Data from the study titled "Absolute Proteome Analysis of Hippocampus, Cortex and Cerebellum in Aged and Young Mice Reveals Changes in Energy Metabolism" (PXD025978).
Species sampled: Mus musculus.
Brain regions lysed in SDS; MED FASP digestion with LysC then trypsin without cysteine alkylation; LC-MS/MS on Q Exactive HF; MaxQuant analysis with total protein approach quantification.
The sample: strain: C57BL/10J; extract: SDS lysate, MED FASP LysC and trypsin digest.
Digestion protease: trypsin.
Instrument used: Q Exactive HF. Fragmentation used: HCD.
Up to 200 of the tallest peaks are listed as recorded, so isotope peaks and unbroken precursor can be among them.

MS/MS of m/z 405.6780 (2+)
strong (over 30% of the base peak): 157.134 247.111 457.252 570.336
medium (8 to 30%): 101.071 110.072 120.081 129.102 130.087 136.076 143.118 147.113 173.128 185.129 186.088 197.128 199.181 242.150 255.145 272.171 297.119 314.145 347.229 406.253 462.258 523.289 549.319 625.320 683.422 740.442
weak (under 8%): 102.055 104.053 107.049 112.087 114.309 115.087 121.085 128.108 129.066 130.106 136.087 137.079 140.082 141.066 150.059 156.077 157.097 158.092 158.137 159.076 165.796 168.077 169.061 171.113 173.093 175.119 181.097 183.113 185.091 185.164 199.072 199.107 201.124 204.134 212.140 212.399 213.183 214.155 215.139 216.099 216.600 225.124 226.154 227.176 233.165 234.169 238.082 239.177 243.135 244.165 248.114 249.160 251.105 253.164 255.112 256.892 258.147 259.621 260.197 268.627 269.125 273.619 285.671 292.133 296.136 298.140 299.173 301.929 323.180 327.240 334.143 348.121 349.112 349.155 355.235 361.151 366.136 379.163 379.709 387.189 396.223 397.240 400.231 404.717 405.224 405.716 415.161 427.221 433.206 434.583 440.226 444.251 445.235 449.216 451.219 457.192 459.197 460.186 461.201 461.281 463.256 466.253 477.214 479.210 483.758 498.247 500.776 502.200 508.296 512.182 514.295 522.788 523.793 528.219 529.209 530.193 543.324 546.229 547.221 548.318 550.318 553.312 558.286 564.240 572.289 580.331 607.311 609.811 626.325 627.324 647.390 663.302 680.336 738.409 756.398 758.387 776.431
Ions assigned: 247.111 y2, 136.076 imm Y, 101.071 a1, 297.119 b3-NH3, 186.088 b2, 314.145 b3, 546.229 b5-H2O, 296.136 b3-H2O, 248.114 y2 M+1, 150.059 y1, 104.053 imm M, 459.197 b4-H2O, 168.077 b2-H2O, 477.214 b4, 564.240 b5, 169.061 b2-NH3, 547.221 b5-NH3, 334.143 y3, 460.186 b4-NH3, 137.079 imm Y M+1, 158.092 a2, 449.216 a4
Best match: QGQYSPM
Match probability: 95%
Lower-ranked matches: nothing close
Modified residues: none
Chemical formula: C34H51N9O12S
Matched intensity: 17%
Bond coverage: 5 of 6
Protein's organism: Mus musculus